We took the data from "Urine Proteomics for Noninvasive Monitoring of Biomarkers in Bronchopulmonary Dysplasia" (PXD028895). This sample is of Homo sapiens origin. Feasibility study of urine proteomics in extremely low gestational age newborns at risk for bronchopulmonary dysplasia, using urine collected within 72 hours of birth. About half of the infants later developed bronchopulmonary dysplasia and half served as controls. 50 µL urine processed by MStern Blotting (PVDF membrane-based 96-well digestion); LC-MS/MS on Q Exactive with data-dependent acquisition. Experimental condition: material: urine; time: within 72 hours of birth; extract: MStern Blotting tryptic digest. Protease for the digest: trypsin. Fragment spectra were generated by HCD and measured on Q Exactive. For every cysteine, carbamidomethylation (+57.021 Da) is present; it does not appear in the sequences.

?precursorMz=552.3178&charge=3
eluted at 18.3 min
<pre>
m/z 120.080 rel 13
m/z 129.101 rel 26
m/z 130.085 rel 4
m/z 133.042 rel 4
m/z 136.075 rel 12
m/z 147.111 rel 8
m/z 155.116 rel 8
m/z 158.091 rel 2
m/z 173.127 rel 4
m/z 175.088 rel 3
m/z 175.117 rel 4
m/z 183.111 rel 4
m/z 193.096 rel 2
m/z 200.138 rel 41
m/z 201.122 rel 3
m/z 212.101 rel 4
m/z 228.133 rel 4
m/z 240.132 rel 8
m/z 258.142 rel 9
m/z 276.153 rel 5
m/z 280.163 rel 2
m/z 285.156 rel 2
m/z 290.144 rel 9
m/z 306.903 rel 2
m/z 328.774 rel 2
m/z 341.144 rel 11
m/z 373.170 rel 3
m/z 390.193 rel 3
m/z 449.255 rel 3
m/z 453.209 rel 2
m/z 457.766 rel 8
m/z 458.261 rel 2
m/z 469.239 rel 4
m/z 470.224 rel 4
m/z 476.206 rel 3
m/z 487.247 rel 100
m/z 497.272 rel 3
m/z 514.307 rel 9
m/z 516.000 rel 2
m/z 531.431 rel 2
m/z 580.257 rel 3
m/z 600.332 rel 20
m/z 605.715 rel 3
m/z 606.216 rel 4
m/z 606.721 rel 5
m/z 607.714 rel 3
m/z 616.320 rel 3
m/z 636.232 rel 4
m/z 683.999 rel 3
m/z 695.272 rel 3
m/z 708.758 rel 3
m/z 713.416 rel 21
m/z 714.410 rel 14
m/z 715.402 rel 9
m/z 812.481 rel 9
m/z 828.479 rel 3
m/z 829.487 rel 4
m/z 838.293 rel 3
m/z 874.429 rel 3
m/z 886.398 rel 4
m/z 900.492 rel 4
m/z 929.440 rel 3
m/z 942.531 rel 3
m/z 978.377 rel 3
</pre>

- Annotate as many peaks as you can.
  - 147.111: y1
- 276.153: y2
- 390.193: y3
- 487.247: y4
- 600.332: y5
- 713.416: y6
- 812.481: y7
- 714.410: y12++
- 228.133: b2
- 942.531: b8
- 129.101: y1-H2O
- 130.085: y1-NH3
- 258.142: y2-H2O
- 373.170: y3-NH3
- 469.239: y4-H2O
- 470.224: y4-NH3
- 200.138: a2
- 173.127: internal TV-CO
- 183.111: internal TV-H2O
- 201.122: internal TV
- 212.101: internal PN
- 341.144: internal PNE
- 458.261: internal KETV

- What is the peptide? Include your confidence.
  NIKEKETVIIPNEK
Est. probability: 99%

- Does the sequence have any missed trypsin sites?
  The chain stayed uncut after K3 and K5, which makes 2.